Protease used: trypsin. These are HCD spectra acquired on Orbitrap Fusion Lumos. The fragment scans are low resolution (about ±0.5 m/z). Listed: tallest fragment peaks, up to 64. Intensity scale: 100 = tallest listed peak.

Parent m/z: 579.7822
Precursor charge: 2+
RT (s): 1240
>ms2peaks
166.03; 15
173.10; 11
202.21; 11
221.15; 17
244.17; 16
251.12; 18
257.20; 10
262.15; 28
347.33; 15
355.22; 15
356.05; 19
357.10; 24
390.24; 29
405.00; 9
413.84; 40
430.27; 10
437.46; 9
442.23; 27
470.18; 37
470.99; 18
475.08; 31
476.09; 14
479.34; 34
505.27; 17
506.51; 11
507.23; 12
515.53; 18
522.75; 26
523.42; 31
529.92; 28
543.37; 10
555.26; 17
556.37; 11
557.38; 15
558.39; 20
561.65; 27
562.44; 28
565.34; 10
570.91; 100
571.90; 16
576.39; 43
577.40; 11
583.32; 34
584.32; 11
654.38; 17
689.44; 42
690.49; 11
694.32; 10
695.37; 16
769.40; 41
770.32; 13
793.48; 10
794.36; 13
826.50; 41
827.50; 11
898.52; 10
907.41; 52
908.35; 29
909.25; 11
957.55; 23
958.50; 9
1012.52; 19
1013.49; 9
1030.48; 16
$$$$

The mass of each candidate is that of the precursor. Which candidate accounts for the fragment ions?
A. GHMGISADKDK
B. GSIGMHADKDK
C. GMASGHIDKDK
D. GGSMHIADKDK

Result: D, GGSMHIADKDK. b and y ion matches: 9 for A, 10 for B, 8 for C and 17 for D.

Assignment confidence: 99%
Matched peaks: {"b3": 202.21, "y2-H2O": 244.17, "y2": 262.15, "y3": 390.24, "y7^2+": 413.84, "b5": 470.18, "y8^2+": 479.34, "y4": 505.27, "b6-H2O": 565.34, "precursor-H2O^2+": 570.91, "y5": 576.39, "y5 isotope": 577.40, "b6": 583.32, "b6 isotope": 584.32, "b7": 654.38, "y6": 689.44, "y6 isotope": 690.49, "b8": 769.40, "b8 isotope": 770.32, "y7": 826.50, "y7 isotope": 827.50, "y8": 957.55, "y8 isotope": 958.50, "b10": 1012.52, "b10 isotope": 1013.49}